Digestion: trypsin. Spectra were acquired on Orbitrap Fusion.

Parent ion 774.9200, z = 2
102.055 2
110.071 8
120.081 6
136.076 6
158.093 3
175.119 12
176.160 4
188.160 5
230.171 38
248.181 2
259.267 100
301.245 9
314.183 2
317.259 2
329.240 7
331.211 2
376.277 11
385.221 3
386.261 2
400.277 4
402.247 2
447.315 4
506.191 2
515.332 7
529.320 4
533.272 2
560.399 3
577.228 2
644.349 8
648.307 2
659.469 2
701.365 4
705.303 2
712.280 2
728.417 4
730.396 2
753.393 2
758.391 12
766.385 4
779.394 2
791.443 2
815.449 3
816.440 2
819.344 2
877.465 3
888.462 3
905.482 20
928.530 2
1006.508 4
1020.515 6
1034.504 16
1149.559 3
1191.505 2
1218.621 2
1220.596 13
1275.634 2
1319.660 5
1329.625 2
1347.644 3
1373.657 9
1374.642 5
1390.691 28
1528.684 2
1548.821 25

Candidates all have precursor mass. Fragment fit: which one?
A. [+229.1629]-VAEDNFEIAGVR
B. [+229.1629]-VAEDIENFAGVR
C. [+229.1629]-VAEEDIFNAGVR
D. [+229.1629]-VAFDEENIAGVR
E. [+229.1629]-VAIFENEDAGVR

A fits best.

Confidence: 90%
Ions assigned: 175.119 = y1, 331.211 = y3, 402.247 = y4, 515.332 = y5, 791.443 = y7, 905.482 = y8, 1020.515 = y9, 1149.559 = y10, 1220.596 = y11, 329.240 = b1, 400.277 = b2, 529.320 = b3, 644.349 = b4, 758.391 = b5, 1034.504 = b7, 1218.621 = b9, 158.093 = y1-NH3, 314.183 = y3-NH3, 385.221 = y4-NH3, 888.462 = y8-NH3, 301.245 = a1, 730.396 = a5, 1006.508 = a7, 1548.821 = p, 506.191 = int EDNF, 102.055 = imm E, 120.081 = imm F, 230.171 = cleaved tag